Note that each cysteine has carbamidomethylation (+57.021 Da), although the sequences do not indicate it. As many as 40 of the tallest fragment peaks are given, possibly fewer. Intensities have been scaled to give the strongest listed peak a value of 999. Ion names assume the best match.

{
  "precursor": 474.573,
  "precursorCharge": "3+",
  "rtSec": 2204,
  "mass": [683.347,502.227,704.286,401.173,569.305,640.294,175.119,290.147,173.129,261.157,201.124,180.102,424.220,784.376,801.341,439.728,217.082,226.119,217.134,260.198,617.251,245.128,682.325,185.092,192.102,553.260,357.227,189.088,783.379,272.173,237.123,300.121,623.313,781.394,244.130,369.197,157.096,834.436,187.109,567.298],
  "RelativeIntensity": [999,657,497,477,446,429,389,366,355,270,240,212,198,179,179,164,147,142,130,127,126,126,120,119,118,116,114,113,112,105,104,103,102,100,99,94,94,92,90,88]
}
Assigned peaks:
261.16	y2 +NK
424.22	y3 +Y
553.26	y4 +E
640.29	y5 +S
201.12	b2 +SI
357.23	b3 +R
569.31	b5 +PD
683.35	b6 +N
244.13	y2-NH3
173.13	a2
Best hit: SIRPDNVSEYNK (prob. 99%)
Chemical formula: C60H96N18O22; Explained intensity: 37%; Backbone bonds with an ion: 8 of 11; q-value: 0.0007; From protein: Histone deacetylase (A0A8R2ATV6); Protein's organism: Bombyx mori; Measured neutral mass: 1420.697 Da; Order taken from the database: S1-I2, P4-D5, N11-K12
Likely also present: FPSDPDDR (2+, m/z 474.71): y1 175.12, b2 245.13, y2 290.15, y4 502.23, y5 617.25, y6 704.29, y7 801.34

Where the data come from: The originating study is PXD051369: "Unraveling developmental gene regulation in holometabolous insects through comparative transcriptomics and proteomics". The sample was taken from Bombyx mori. Conditions of this sample: material: whole animal; time: pupa, day 3 post-pupation; stage: pupa. Digest: trypsin. The peptide ions were fragmented by HCD; the mass spectrometer was Orbitrap Exploris 480.